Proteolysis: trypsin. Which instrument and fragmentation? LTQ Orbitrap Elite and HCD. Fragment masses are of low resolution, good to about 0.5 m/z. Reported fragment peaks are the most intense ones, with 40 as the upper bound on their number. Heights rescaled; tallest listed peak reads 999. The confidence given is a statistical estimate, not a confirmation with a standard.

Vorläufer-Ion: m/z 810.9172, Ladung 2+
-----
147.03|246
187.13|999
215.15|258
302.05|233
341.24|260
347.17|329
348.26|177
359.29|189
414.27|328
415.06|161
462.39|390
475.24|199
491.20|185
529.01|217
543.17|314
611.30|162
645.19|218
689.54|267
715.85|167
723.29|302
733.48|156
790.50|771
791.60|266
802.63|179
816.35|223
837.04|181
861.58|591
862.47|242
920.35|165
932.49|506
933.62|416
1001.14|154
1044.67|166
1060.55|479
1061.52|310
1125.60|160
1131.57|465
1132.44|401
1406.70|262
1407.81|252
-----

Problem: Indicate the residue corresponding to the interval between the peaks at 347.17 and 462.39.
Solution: Gap: 115.22 | Match: aspartate (D) | Residue mass: 115.03

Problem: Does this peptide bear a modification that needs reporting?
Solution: None to report.

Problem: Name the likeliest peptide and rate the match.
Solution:
- TLSGMAQAAGSAIDSLK [confident, 99%]

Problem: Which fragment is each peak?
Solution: [(147.03, "y1"), (187.13, "a2"), (215.15, "b2"), (302.05, "b3"), (341.24, "b4-18"), (347.17, "y3"), (359.29, "b4"), (462.39, "y4"), (543.17, "b6-18"), (689.54, "b7"), (733.48, "y7"), (790.50, "y8"), (791.60, "y8 13C"), (861.58, "y9"), (862.47, "y9 13C"), (932.49, "y10"), (1060.55, "y11"), (1061.52, "y11 13C"), (1131.57, "y12"), (1132.44, "y12 13C"), (1406.70, "y15"), (1407.81, "y15 13C")]